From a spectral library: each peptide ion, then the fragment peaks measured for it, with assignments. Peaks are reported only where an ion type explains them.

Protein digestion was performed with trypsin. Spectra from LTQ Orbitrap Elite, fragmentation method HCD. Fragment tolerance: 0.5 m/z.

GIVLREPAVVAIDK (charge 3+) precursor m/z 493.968
m/z 129.11 intensidad 14 y1-H2O
m/z 143.14 intensidad 87 a2
m/z 147.08 intensidad 16 y1
m/z 171.09 intensidad 30 b2
m/z 262.16 intensidad 26 y2
m/z 270.19 intensidad 13 b3
m/z 375.27 intensidad 15 y3
m/z 418.72 intensidad 5 b8²⁺
m/z 446.28 intensidad 24 y4
m/z 447.27 intensidad 6 y4 iso1
m/z 468.42 intensidad 7 b9²⁺
m/z 545.34 intensidad 23 y5
m/z 549.55 intensidad 15 y10²⁺
m/z 606.10 intensidad 69 y11²⁺
m/z 644.43 intensidad 14 y6
m/z 655.43 intensidad 100 y12²⁺
m/z 668.42 intensidad 10 b6
m/z 765.57 intensidad 14 b7
m/z 766.55 intensidad 6 b7 iso1
m/z 836.59 intensidad 24 b8
m/z 837.52 intensidad 11 b8 iso1
m/z 935.63 intensidad 21 b9
m/z 936.62 intensidad 8 b9 iso1
Posterior probability: 99%

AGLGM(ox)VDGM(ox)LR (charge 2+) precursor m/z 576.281
m/z 175.08 intensidad 15 y1
m/z 242.20 intensidad 13 b3
m/z 271.15 intensidad 11 a4 or y2-NH3
m/z 299.22 intensidad 12 b4
m/z 427.29 intensidad 28 y7²⁺
m/z 446.21 intensidad 20 b5
m/z 455.78 intensidad 37 y8²⁺
m/z 492.27 intensidad 46 y4
m/z 493.24 intensidad 11 y4 iso1
m/z 512.38 intensidad 46 y9²⁺
m/z 540.82 intensidad 14 y10²⁺
m/z 567.46 intensidad 48 prec-H2O²⁺
m/z 607.37 intensidad 100 y5
m/z 608.28 intensidad 24 y5 iso1
m/z 642.35 intensidad 19 b7-H2O
m/z 706.42 intensidad 93 y6
m/z 707.39 intensidad 29 y6 iso1
m/z 853.48 intensidad 26 y7
m/z 854.43 intensidad 12 y7 iso1
m/z 910.50 intensidad 78 y8
m/z 911.44 intensidad 30 y8 iso1
Posterior probability: 99%

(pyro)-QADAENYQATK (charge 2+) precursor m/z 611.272
m/z 129.04 intensidad 7 y1-H2O
m/z 130.01 intensidad 9 y1-NH3
m/z 147.11 intensidad 26 y1
m/z 155.04 intensidad 8 a2
m/z 183.09 intensidad 21 b2
m/z 248.19 intensidad 28 y2
m/z 281.09 intensidad 6 b3-NH3
m/z 298.11 intensidad 66 b3
m/z 319.24 intensidad 40 y3
m/z 341.12 intensidad 28 a4
m/z 369.12 intensidad 53 b4
m/z 370.14 intensidad 6 b4 iso1
m/z 429.24 intensidad 6 y4-H2O
m/z 430.30 intensidad 8 y4-NH3
m/z 447.24 intensidad 30 y4
m/z 470.25 intensidad 5 a5
m/z 480.14 intensidad 6 b5-H2O
m/z 498.19 intensidad 16 b5
m/z 592.42 intensidad 4 y5-H2O
m/z 707.34 intensidad 12 y6-NH3
m/z 708.41 intensidad 6 y6-NH3 iso1
m/z 724.41 intensidad 100 y6
m/z 725.35 intensidad 30 y6 iso1
m/z 775.39 intensidad 18 b7
m/z 776.32 intensidad 8 b7 iso1
m/z 835.44 intensidad 16 y7-H2O
m/z 836.45 intensidad 17 y7-NH3
m/z 837.48 intensidad 8 y7-NH3 iso1
m/z 853.47 intensidad 54 y7
m/z 854.53 intensidad 23 y7 iso1
m/z 924.58 intensidad 11 y8
Posterior probability: 99%